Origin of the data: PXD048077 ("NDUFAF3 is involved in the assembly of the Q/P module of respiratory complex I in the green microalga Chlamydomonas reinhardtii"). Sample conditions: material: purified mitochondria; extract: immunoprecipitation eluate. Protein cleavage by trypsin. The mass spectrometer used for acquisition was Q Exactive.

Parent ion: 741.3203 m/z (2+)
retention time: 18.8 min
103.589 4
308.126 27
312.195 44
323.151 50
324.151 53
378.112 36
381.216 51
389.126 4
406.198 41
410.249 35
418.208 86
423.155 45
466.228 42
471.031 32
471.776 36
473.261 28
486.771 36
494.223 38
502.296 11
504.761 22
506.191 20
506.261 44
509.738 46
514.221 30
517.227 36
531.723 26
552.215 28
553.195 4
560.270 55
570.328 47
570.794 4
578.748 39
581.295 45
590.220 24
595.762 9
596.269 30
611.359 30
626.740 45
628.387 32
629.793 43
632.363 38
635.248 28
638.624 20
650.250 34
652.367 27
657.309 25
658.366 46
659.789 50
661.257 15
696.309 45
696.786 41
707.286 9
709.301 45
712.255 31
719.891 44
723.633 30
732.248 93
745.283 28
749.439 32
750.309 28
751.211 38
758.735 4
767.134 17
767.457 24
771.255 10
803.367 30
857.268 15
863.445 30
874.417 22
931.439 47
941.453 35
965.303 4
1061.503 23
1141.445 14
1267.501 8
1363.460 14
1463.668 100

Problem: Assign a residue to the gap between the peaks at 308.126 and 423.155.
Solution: That is a gap of 115.029, so it matches aspartate (D) (residue mass 115.027).

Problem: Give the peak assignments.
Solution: [(418.208, "y3 +NER"), (803.367, "y7"), (874.417, "y8 +A"), (931.439, "y9 +G"), (466.228, "y9++"), (659.789, "y14++"), (308.126, "b3 +YGS"), (423.155, "b4 +D"), (750.309, "b9"), (657.309, "y5-H2O"), (590.220, "b7-H2O"), (661.257, "b8-H2O")]

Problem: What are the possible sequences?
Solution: YGSDGAGAAGAWNER
Match probability: 0.98
Not ruled out: none

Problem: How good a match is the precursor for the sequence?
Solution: We calculate m/z 741.3238, so the error is -4.8 ppm.

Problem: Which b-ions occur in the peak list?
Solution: b3, b4 and b9.

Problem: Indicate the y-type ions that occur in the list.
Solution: y3, y7, y8, y9 and y14.

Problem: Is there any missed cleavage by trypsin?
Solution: Missed sites: 0.